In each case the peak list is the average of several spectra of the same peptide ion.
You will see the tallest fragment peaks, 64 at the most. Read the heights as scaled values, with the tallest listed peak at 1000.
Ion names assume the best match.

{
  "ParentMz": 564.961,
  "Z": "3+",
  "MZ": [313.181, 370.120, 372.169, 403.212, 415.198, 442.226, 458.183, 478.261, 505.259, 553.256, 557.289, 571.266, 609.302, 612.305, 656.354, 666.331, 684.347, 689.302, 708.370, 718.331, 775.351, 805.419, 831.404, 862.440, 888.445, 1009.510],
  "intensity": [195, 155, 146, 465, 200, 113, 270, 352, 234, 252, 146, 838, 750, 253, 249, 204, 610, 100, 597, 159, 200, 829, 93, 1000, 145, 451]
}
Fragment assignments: 478.261 (y4), 609.302 (y5 +M), 708.370 (y6 +V), 805.419 (y7 +P), 403.212 (y7++), 862.440 (y8 +G), 1009.510 (y9 +F), 505.259 (y9++), 313.181 (b3 +IAQ), 442.226 (b4 +E), 571.266 (b5 +E), 684.347 (b6 +I), 831.404 (b7 +F), 888.445 (b8 +G), 553.256 (b5-H2O), 666.331 (b6-H2O), 656.354 (a6), 372.169 (internal-EEI), 415.198 (internal-PVMS), 458.183 (internal-AQEE)
Candidate sequences:
- IAQEEIFGPVMSLMK (0.99)
Modifications: none
Formula: C76H125N17O22S2
Monoisotopic mass: 1691.8627 Da
Bond coverage: 9 of 14

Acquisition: This sample is of Zea mays origin. These are CID spectra.